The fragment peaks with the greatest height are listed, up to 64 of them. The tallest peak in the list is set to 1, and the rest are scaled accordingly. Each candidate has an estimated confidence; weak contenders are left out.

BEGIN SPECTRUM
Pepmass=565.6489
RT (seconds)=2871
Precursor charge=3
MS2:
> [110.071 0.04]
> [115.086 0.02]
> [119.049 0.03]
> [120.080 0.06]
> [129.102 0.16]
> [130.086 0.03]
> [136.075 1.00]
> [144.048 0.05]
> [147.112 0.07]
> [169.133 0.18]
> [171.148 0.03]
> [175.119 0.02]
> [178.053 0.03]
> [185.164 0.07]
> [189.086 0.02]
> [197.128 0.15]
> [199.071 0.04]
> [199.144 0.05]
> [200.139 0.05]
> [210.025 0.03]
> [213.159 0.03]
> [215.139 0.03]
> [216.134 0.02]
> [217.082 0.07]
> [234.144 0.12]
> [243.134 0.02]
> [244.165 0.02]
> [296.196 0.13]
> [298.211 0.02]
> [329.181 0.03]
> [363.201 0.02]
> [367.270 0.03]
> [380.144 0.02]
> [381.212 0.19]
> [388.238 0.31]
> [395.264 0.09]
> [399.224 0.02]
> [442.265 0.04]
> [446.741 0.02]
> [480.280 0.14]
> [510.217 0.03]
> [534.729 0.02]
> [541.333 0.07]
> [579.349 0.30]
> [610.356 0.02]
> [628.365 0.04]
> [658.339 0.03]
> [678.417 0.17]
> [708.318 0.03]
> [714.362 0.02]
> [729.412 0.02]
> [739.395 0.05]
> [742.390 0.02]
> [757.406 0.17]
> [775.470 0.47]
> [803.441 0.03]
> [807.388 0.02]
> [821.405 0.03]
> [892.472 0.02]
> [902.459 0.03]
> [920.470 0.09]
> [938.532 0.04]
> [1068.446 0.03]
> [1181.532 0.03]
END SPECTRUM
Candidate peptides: {"AKEIVSEYPVVVFSK": 0.99}
PTMs: none
Formula: C80H127N17O23
Monoisotopic mass: 1693.9291 Da
Precursor mass error: -2.5 ppm
Share of listed intensity explained: 90%
Bond coverage: 13 of 14
Order not fixed by the main ion series: A1-K2
Labelled peaks:
147.112,y1
234.144,y2
381.212,y3
480.280,y4
579.349,y5
678.417,y6
775.470,y7
388.238,y7++
938.532,y8
200.139,b2
329.181,b3
442.265,b4
541.333,b5
628.365,b6
757.406,b7
920.470,b8
129.102,y1-H2O
130.086,y1-NH3
216.134,y2-H2O
363.201,y3-H2O
803.441,y14-H2O++
610.356,b6-H2O
739.395,b7-H2O
902.459,b8-H2O
729.412,a7
892.472,a8
169.133,internal PV-CO
171.148,internal VV-CO
185.164,internal IV-CO
189.086,internal SE-CO
197.128,internal PV
199.071,internal SE-H2O
199.144,internal VV
213.159,internal IV
215.139,internal EI-CO
217.082,internal SE
243.134,internal EI
296.196,internal PVV
298.211,internal VVV
380.144,internal SEY
395.264,internal PVVV
120.080,imm F
136.075,imm Y

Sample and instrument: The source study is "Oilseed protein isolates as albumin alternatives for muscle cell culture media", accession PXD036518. Sample conditions: organism: Brassica napus; material: rapeseed protein isolate; extract: alkaline extraction, acid precipitation, soluble at pH 7.2, ultrafiltration 3 kDa. The protein sample was treated with trypsin for digestion. MS instrument: Orbitrap Exploris 480 | fragmentation: HCD.